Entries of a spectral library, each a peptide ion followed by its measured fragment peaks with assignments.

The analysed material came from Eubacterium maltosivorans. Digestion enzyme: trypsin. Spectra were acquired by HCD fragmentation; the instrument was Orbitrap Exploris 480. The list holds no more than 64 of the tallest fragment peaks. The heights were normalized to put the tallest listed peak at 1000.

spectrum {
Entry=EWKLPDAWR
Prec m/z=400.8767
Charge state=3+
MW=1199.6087
#m/z	rel. int.	annotation
129.10	1000
175.12	283	y1
187.08	180
194.30	184
213.09	275	internal-PD
215.48	165
228.90	188
273.43	210
291.31	161
322.66	375	y5++
361.20	483	y2
432.24	847	y3
521.28	284
539.29	850	b4-H2O
547.26	888	y4
626.30	214	y5-H2O
644.31	495	y5
}
Confidence: 0.99

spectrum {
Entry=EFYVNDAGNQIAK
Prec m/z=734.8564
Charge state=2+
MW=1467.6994
#m/z	rel. int.	annotation
107.62	86
120.08	108	Imm-F
129.10	146	y1-H2O
136.08	1000	Imm-Y
147.11	131	y1
175.12	121
185.16	149
213.16	121
218.15	221	y2
226.54	89
235.14	389
249.12	602	a2
259.11	207	b2-H2O
260.08	102
277.12	913	b2
371.17	126	internal-AGNQ
394.17	179
422.17	181	b3-H2O
440.18	308	b3
459.74	120
542.25	98
630.36	344	y6
701.39	315	y7
816.42	276	y8
913.43	126	y9-NH3
915.68	104
930.46	1000	y9
996.97	109
1029.53	380	y10
1192.59	272	y11
1483.59	115
}
Confidence: 0.99

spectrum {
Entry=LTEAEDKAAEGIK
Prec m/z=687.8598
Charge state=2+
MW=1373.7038
#m/z	rel. int.	annotation
129.10	238	y1-H2O
130.09	235	y1-NH3
141.05	133
147.11	365	y1
161.22	122
187.14	382	a2
197.13	381	b2-H2O
215.14	303	b2
228.92	140
317.22	230	y3
326.17	387	b3-H2O
344.18	131	b3
516.27	471	y10++
517.29	172	y5
520.96	138
571.79	332	y11-H2O++
580.79	764	y11++
588.34	220	y6
631.32	1000	y12++
636.30	161
678.85	234	precursor-H2O++
716.43	330	y7
831.45	398	y8
960.51	593	y9
1031.54	436	y10
1032.53	312
1079.77	131
1160.57	551	y11
1228.59	146	b12
1323.04	161
}
Confidence: 0.99